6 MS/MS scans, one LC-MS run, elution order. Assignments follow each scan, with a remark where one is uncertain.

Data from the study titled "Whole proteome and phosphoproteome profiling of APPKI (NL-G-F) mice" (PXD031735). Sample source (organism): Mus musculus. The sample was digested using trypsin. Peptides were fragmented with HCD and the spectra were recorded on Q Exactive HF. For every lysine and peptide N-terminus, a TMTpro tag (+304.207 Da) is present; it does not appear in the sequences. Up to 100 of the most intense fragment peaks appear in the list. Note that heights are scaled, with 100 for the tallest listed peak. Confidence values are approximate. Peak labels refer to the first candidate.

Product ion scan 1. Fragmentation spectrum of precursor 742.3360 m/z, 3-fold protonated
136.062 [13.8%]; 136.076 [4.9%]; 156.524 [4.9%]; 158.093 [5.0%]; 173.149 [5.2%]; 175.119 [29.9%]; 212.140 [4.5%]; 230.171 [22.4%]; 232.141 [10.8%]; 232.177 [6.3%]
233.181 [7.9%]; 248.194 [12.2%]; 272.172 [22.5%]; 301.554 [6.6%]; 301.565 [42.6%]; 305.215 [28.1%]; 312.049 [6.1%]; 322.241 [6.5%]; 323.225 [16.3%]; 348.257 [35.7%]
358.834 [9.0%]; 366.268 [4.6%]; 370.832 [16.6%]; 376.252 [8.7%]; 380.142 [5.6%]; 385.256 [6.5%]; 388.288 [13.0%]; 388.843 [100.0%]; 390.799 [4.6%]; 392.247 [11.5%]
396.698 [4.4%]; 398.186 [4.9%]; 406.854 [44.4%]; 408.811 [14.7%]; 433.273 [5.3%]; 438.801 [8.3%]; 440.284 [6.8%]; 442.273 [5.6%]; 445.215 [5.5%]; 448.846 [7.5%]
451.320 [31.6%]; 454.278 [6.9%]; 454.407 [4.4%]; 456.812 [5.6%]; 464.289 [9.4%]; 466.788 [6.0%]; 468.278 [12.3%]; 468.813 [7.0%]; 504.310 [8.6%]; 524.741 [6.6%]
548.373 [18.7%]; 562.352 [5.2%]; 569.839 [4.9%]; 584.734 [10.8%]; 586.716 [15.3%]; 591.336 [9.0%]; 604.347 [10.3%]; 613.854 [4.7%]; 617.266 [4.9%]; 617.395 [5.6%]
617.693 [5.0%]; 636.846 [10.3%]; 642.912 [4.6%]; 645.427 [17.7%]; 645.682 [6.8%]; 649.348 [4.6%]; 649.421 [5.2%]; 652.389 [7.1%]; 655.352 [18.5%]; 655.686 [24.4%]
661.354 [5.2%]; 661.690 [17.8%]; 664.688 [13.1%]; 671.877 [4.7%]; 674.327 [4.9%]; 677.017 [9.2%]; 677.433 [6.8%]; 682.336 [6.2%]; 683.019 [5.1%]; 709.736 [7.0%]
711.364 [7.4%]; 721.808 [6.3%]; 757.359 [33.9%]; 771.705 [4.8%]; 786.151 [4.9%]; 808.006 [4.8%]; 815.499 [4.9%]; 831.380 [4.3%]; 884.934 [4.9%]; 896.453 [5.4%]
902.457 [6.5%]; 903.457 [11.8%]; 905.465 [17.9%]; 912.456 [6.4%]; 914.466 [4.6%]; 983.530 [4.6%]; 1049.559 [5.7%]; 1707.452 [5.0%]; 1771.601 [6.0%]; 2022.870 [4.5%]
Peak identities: 175.119 (y1 +R) | 232.141 (y2 +G) | 376.252 (b1 +A) | 433.273 (b2 +G) | 504.310 (b3 +A) | 617.395 (b4 +L) | 158.093 (y1-NH3) | 445.215 (y5-H3PO4) | 757.359 (y8-H3PO4) | 348.257 (a1) | 305.215 (tag ion)
ID: AGALM[Oxidation]ARPNS[Phospho]PQSS[Phospho]GSGR isolated at M+1
Certainty: 45%
Competing matches: AGALM[Oxidation]ARPNS[Phospho]PQSSGS[Phospho]GR isolated at M+1 (35%); AGALM[Oxidation]ARPNS[Phospho]PQS[Phospho]SGSGR isolated at M+1 (10%)
Same sequence; the site is what is uncertain.
Protein match: Ankyrin repeat domain-containing protein 63 (Ankrd63, A2ARS0)
Observed mass: 2223.986 Da (M+1 peak)

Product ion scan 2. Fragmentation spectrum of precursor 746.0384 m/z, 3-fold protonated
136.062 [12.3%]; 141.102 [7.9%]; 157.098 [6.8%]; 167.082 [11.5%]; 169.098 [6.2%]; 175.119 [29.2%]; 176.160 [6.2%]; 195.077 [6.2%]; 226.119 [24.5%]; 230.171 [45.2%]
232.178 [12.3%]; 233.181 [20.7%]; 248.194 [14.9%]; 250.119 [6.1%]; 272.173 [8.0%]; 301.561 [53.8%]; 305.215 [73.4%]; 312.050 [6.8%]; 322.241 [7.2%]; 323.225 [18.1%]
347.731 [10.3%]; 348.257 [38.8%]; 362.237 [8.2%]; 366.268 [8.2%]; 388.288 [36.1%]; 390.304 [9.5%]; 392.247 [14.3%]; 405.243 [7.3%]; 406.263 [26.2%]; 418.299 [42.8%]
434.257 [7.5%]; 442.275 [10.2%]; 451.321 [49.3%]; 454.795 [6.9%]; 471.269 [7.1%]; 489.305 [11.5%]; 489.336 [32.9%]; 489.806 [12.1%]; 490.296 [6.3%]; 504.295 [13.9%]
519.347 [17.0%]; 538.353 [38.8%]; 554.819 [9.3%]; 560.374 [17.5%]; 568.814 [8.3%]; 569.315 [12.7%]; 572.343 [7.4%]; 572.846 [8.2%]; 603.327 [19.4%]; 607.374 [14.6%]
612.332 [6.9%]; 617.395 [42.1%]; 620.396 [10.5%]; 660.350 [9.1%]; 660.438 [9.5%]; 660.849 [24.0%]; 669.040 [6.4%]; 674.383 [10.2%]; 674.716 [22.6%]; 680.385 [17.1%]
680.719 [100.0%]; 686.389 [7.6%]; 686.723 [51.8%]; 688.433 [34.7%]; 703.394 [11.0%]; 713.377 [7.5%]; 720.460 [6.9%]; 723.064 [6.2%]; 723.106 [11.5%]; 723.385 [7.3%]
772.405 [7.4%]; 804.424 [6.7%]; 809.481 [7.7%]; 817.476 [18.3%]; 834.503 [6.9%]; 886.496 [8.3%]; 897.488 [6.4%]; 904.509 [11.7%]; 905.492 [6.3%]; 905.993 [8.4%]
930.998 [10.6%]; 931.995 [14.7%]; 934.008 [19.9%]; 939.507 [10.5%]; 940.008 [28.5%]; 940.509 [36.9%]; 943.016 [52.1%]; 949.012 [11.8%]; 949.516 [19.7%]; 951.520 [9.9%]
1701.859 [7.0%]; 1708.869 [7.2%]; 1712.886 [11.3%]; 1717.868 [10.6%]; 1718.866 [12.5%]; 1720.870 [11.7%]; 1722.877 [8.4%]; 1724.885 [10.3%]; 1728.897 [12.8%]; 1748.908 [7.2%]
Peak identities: 451.321 (y1 +K) | 538.353 (y2 +S) | 406.263 (b1 +T) | 519.347 (b2 +L) | 620.396 (b3 +T) | 504.295 (b7 2+) | 568.814 (b8 2+ +E) | 607.374 (y3-H3PO4) | 720.460 (y4-H3PO4) | 834.503 (y5-H3PO4) | 603.327 (b9-H3PO4 2+) | 660.350 (b10-H3PO4 2+) | 305.215 (tag ion) | 569.315 (b8 2+ isotope) | 660.849 (b10-H3PO4 2+ isotope)
ID: TLTSGSRES[Phospho]NIS[Phospho]SK isolated at M+1
Certainty: 55%
Competing matches: nothing close
Observed mass: 2235.093 Da (M+1 peak)

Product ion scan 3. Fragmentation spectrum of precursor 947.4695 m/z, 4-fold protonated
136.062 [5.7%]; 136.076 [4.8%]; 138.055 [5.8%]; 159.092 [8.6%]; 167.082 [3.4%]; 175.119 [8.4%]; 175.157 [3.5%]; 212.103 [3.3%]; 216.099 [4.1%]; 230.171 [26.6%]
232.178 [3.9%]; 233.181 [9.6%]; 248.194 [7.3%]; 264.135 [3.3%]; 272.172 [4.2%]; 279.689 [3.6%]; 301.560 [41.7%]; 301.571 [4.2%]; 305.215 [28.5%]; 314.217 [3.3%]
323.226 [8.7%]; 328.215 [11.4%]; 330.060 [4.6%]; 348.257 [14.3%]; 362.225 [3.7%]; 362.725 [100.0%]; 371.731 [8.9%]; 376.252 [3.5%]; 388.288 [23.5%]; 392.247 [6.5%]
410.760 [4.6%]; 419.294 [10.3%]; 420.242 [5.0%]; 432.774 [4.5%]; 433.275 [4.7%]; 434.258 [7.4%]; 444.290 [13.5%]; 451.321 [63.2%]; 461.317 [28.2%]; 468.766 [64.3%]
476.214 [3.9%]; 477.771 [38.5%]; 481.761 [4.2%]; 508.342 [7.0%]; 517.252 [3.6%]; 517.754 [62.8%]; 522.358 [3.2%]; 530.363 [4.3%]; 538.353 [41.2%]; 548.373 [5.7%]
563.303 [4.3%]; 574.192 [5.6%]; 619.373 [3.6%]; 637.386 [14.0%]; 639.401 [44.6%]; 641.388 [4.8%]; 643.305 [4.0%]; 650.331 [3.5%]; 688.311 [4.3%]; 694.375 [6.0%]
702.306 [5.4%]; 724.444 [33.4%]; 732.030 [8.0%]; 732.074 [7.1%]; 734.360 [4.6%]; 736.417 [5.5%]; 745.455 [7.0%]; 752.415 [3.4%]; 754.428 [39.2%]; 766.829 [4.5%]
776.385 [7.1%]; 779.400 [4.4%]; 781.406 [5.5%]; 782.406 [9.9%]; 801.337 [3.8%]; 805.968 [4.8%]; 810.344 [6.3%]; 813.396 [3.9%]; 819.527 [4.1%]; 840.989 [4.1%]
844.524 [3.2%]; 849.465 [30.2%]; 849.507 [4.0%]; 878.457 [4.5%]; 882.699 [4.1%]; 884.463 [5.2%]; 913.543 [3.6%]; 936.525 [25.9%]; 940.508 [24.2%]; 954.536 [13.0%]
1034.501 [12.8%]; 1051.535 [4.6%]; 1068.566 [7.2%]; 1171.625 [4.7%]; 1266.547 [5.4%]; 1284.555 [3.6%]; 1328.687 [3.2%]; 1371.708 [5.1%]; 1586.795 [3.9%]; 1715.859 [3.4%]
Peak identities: 451.321 (y1 +K) | 538.353 (y2 +S) | 639.401 (y3 +T) | 754.428 (y4 +D) | 940.508 (y5 +W) | 1068.566 (y6 +Q) | 461.317 (b1 +R) | 279.689 (b2 2+ +P) | 328.215 (b3 2+ +P) | 1034.501 (b6 +S[Phospho]PD) | 517.754 (b6 2+) | 736.417 (y4-H2O) | 1051.535 (y6-NH3) | 724.444 (b4-H3PO4) | 362.725 (b4-H3PO4 2+) | 936.525 (b6-H3PO4) | 468.766 (b6-H3PO4 2+) | 840.989 (b10-H3PO4 2+) | 212.103 (int. PN) | 216.099 (int. NT) | 574.192 (int. PPS[Phospho]PD) | 745.455 (int. PNTK) | 844.524 (int. PNTKV) | 159.092 (immonium W) | 305.215 (tag ion)
ID: RPPS[Phospho]PDPNTKVS[Phospho]EEAESQQWDTSK isolated at M+1
Certainty: 60%
Competing matches: RPPS[Phospho]PDPNTKVSEEAES[Phospho]QQWDTSK isolated at M+1 (25%)
Same sequence; the site is what is uncertain.
Protein match: Spectrin beta chain, non-erythrocytic 1 (Sptbn1, Q62261)
Observed mass: 3785.849 Da (M+1 peak)

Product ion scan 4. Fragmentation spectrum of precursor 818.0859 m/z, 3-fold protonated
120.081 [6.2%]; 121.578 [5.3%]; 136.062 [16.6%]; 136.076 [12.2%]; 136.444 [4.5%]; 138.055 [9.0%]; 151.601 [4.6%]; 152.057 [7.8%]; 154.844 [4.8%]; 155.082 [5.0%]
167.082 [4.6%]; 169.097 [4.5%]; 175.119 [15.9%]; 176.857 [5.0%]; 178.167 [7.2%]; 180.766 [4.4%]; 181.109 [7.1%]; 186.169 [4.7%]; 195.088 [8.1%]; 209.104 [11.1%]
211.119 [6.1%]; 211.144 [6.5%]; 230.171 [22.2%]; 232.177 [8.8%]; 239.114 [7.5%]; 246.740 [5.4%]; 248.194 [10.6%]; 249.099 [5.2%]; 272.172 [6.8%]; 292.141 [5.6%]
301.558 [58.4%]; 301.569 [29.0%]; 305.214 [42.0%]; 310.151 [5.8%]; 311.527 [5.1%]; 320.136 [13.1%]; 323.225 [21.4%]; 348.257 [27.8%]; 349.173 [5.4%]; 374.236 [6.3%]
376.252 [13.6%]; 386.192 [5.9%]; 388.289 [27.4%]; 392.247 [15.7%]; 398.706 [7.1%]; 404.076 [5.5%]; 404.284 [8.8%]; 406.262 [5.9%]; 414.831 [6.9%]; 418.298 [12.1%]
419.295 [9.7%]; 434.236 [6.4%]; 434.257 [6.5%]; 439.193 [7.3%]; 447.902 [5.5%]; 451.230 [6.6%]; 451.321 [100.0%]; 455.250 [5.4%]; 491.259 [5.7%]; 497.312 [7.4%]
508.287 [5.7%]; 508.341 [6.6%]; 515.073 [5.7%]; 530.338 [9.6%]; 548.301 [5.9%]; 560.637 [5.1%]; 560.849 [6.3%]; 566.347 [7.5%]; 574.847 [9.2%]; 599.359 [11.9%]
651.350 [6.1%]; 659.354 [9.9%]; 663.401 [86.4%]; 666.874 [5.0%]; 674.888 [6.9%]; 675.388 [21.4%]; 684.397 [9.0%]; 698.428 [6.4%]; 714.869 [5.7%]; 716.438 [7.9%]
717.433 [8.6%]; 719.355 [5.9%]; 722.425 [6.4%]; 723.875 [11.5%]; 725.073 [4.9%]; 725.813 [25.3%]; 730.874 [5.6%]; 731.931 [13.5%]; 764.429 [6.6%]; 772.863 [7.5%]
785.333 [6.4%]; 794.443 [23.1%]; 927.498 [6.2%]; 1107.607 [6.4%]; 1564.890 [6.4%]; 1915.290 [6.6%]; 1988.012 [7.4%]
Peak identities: 451.321 (y1 +K) | 566.347 (y2 +D) | 663.401 (y3 +P) | 794.443 (y4 +M) | 1107.607 (y7 +AEL) | 772.863 (b10 2+) | 530.338 (b2-H3PO4) | 349.173 (b3-H3PO4 2+) | 398.706 (b4-H3PO4 2+) | 455.250 (b5-H3PO4 2+) | 659.354 (b9-H3PO4 2+) | 723.875 (b10-H3PO4 2+) | 292.141 (int. THA-H2O) | 310.151 (int. THA) | 439.193 (int. THAE) | 451.230 (int. HAEL) | 305.214 (tag ion)
ID: RS[Phospho]S[Phospho]VLVTHAELMPDK isolated at M+1
Certainty: 95%
Competing matches: nothing close
Protein match: DmX-like protein 2 (Dmxl2, Q8BPN8)
Observed mass: 2451.236 Da (M+1 peak)

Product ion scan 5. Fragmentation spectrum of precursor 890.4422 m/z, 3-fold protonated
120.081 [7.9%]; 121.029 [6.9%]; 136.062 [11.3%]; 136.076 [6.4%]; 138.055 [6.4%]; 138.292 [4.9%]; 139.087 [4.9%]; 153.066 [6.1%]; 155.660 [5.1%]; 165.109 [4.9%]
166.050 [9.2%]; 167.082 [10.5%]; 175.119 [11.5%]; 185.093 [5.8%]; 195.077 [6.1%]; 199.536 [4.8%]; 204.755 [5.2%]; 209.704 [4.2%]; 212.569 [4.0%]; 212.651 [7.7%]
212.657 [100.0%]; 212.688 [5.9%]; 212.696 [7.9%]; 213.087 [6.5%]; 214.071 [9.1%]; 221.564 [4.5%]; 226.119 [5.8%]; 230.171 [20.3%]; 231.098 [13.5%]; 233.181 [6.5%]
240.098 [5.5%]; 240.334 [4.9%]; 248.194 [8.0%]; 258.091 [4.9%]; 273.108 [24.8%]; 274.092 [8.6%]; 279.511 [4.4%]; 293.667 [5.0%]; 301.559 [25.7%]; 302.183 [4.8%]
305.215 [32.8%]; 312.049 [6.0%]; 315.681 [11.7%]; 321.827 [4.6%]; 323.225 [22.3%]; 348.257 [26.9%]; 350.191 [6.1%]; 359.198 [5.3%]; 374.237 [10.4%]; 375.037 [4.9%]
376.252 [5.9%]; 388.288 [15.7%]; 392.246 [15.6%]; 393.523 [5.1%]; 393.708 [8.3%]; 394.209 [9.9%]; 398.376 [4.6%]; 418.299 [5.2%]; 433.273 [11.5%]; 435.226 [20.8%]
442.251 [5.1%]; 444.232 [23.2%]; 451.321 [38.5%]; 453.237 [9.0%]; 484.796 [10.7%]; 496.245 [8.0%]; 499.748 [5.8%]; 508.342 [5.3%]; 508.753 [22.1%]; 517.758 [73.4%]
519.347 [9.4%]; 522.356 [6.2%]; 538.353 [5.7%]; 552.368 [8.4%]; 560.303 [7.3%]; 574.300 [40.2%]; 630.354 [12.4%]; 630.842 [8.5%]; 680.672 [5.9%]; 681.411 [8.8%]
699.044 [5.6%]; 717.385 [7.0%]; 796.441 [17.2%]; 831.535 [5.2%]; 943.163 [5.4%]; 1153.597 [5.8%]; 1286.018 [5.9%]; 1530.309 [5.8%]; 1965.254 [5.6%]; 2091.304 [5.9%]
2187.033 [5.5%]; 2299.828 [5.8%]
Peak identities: 451.321 (y1 +K) | 552.368 (y2 +T) | 681.411 (y3 +E) | 796.441 (y4 +D) | 392.246 (b1 +S) | 630.354 (b3 +TH) | 315.681 (b3 2+) | 717.385 (b4 +S) | 359.198 (b4 2+) | 453.237 (b6 2+ +ST) | 517.758 (b7 2+ +E) | 574.300 (b8 2+ +L) | 630.842 (b9 2+ +L) | 350.191 (b4-H2O 2+) | 393.708 (b5-H2O 2+) | 444.232 (b6-H2O 2+) | 508.753 (b7-H2O 2+) | 305.215 (tag ion) | 394.209 (b5-H2O 2+ isotope)
ID: STHSSTELLASMGS[Phospho]VDETK isolated at M+1
Certainty: 50%
Competing matches: STHSSTELLAS[Phospho]MGSVDETK isolated at M+1 (45%)
Same sequence; the site is what is uncertain.
Protein match: BTB/POZ domain-containing protein 8 (Btbd8, D3YUB6)
Observed mass: 2668.305 Da (M+1 peak)

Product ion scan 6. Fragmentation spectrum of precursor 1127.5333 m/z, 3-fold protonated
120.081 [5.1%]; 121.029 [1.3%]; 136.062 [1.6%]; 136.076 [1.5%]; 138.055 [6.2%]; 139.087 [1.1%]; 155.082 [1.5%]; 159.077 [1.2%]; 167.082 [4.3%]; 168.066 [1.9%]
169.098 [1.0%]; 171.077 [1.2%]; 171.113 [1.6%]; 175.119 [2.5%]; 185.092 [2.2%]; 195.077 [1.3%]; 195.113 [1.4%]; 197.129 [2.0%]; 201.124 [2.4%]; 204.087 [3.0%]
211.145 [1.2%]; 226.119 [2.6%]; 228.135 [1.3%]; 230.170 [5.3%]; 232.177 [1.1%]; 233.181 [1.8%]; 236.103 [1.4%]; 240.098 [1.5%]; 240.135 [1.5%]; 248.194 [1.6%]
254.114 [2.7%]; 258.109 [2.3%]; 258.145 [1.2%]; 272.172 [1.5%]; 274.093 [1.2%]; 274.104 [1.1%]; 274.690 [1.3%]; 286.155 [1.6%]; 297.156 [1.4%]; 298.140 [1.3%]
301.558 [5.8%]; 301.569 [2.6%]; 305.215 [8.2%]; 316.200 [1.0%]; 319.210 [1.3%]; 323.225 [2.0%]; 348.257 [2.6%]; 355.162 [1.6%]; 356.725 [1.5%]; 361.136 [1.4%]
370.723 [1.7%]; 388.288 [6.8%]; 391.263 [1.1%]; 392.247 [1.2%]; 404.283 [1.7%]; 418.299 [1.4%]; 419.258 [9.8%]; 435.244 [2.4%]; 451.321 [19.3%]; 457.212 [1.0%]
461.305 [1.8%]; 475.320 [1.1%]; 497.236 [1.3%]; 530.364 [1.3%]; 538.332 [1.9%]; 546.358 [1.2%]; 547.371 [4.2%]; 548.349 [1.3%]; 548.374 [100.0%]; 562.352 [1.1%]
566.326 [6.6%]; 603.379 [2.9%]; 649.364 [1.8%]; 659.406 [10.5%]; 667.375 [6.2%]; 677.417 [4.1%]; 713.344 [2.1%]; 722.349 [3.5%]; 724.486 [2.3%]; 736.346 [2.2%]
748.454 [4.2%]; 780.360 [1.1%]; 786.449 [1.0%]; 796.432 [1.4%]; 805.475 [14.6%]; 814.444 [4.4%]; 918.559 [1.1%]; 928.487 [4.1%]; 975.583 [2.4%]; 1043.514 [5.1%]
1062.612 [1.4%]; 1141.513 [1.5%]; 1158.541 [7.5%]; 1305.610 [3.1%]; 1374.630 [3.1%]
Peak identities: 451.321 (y1 +K) | 548.374 (y2 +P) | 274.690 (y2 2+) | 677.417 (y3 +E) | 748.454 (y4 +A) | 805.475 (y5 +G) | 918.559 (y6 +L) | 975.583 (y7 +G) | 1062.612 (y8 +S) | 419.258 (b1 +N) | 566.326 (b2 +F) | 667.375 (b3 +T) | 814.444 (b4 +F) | 928.487 (b5 +N) | 1043.514 (b6 +D) | 1158.541 (b7 +D) | 1305.610 (b8 +F) | 530.364 (y2-H2O) | 659.406 (y3-H2O) | 649.364 (b3-H2O) | 796.432 (b4-H2O) | 1141.513 (b7-NH3) | 1374.630 (b9-H3PO4) | 391.263 (a1) | 538.332 (a2) | 786.449 (a4) | 159.077 (int. SA) | 167.082 (int. PS-H2O) | 171.113 (int. GL) | 185.092 (int. PS) | 201.124 (int. LS) | 228.135 (int. GLG) | 240.098 (int. GAE-H2O) | 240.135 (int. LSG-H2O) | 258.109 (int. GAE) | 258.145 (int. LSG) | 274.104 (int. SAD) | 298.140 (int. AEP) | 355.162 (int. GAEP) | 361.136 (int. SSAD) | 120.081 (immonium F) | 305.215 (tag ion)
ID: NFTFNDDFS[Phospho]PSSTSSADLSGLGAEPK isolated at M+1
Certainty: 85%
Competing matches: nothing close
Protein match: Neurabin-1 (Ppp1r9a, H3BJD6)
Observed mass: 3379.578 Da (M+1 peak)